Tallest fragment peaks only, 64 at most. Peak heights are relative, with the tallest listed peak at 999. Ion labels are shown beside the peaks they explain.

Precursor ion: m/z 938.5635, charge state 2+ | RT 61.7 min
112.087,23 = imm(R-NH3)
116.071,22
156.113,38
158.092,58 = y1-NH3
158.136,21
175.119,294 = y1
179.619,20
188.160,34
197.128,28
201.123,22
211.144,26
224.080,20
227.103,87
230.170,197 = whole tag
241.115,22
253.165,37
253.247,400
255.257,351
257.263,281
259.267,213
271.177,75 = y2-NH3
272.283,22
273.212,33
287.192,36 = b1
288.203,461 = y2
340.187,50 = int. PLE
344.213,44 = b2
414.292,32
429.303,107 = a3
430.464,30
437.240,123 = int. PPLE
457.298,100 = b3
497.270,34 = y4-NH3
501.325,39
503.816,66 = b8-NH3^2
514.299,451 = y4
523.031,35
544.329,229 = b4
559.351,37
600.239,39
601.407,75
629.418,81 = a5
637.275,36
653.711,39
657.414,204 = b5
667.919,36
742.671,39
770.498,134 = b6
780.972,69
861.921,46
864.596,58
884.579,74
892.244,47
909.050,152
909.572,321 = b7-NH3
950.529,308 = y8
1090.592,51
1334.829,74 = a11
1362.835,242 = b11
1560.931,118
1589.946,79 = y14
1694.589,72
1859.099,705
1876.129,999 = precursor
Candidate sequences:
* [+229.1629]-GGLSLIRPPLEPEIR 99%
Modified residues: a TMT 6/10/11-plex tag on the N-terminus
Theoretical neutral mass: 1875.1145 Da
Error: -1.1 ppm
Backbone bonds with an ion: 10 of 14
Protein match: Cupin type-1 domain-containing protein (KIW84_032049, A0A9D4XTC5)
Taxon: Pisum sativum
Observed mass: 1875.112 Da

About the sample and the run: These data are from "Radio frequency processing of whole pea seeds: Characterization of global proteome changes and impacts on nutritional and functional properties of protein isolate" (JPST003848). Species sampled: Lathyrus oleraceus subsp. oleraceus. Experimental condition: material: seed protein isolate. The enzyme used for digestion was trypsin. Analysis was carried out on Q Exactive.